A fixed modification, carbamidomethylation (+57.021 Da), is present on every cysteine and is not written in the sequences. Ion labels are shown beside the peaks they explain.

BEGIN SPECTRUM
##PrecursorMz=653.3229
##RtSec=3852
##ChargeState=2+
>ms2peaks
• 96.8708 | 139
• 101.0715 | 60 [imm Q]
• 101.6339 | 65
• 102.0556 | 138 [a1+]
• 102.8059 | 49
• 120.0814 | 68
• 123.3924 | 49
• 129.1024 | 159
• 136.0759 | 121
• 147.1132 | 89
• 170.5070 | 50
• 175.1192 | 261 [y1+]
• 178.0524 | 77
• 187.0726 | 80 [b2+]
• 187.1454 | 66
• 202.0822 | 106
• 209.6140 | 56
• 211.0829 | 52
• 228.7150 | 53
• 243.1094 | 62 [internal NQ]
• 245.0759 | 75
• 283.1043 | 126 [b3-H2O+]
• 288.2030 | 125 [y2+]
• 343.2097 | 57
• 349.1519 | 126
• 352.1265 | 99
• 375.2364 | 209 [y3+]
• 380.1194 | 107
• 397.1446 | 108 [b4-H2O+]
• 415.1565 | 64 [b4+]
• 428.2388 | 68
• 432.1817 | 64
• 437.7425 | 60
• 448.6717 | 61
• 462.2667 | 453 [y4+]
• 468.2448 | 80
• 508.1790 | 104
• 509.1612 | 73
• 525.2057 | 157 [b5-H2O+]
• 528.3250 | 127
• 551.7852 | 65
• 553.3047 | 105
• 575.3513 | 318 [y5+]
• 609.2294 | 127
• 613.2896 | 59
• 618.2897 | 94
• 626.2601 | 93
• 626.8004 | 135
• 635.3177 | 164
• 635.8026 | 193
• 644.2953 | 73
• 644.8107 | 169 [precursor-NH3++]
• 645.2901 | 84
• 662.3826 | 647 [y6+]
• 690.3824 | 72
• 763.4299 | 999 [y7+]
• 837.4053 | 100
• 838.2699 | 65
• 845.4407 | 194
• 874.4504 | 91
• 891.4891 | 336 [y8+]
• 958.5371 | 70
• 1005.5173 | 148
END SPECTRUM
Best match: EGNNQTSLSSIR
Chance of being right: 0.99
Mods: none | Error: -0.6 ppm | Cleavages seen: 9 of 11 | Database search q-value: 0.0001 | From protein: General negative regulator of transcription subunit 5 (NOT5, Q12514) | Location: 226-237 | Organism: Saccharomyces cerevisiae | Observed mass: 1304.631 Da

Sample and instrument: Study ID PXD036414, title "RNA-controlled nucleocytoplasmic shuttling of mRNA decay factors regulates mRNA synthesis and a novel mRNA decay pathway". The sample was sourced from Saccharomyces cerevisiae. Conditions of this sample: treatment: anti-FLAG pull-down (bait Xrn1-FLAG); extract: SDS-PAGE in-gel tryptic digest. enzyme=trypsin. Mass spectrometer Q Exactive, fragmentation HCD.